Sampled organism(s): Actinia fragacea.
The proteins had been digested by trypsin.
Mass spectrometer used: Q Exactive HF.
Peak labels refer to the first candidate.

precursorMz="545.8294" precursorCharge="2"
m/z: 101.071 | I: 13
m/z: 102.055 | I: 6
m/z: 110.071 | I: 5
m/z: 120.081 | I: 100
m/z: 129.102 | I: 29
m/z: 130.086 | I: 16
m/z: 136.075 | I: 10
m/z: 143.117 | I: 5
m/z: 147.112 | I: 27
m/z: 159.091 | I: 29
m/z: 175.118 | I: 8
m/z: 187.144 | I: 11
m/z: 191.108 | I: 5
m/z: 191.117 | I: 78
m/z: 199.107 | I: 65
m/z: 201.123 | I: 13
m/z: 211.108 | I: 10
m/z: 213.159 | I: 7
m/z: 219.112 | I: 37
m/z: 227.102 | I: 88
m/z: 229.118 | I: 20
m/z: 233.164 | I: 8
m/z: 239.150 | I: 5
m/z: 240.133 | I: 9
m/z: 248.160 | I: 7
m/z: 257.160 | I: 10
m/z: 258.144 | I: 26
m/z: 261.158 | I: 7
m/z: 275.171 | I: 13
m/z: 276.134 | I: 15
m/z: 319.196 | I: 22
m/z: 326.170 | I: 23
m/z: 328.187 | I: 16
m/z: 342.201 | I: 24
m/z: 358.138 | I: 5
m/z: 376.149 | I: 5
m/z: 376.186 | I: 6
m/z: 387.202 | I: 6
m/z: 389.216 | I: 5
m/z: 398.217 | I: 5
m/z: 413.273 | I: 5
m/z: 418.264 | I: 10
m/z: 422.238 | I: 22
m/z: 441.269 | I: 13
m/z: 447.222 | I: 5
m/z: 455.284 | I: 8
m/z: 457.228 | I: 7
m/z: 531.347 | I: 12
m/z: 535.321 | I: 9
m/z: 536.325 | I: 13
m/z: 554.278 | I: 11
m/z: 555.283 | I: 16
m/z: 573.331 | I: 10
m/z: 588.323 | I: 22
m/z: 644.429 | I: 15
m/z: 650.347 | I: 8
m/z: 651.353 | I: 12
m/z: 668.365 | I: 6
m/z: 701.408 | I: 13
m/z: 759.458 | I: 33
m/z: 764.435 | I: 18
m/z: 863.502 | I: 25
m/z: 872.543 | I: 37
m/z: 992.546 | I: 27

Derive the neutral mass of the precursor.
1089.644 Da, the result of (m/z minus 1.00728) times 2.

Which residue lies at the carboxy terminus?
K (lysine).

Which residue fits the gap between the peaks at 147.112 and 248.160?
Difference 101.048, in line with threonine (T) (residue mass 101.048).

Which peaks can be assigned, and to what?
147.112: y1
248.160: y2
319.196: y3
418.264: y4
531.347: y5
644.429: y6
759.458: y7
872.543: y8
219.112: b2
447.222: b4
129.102: y1-H2O
130.086: y1-NH3
191.117: a2
342.201: internal LDI
376.186: internal FLD
441.269: internal DILV
455.284: internal LDIL
120.081: imm(F)

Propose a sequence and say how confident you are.
AFLDILVATK 99%

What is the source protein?
Phosphatidylserine lipase ABHD16A-like (LOC116292902, A0A6P8HU10, Actinia tenebrosa), residues 107 to 116.

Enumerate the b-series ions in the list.
b2 and b4.

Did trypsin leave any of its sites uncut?
The peptide contains none.

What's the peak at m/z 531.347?
The peak at m/z 531.347 is y5: the last 5 residues (LVATK), charge 1+.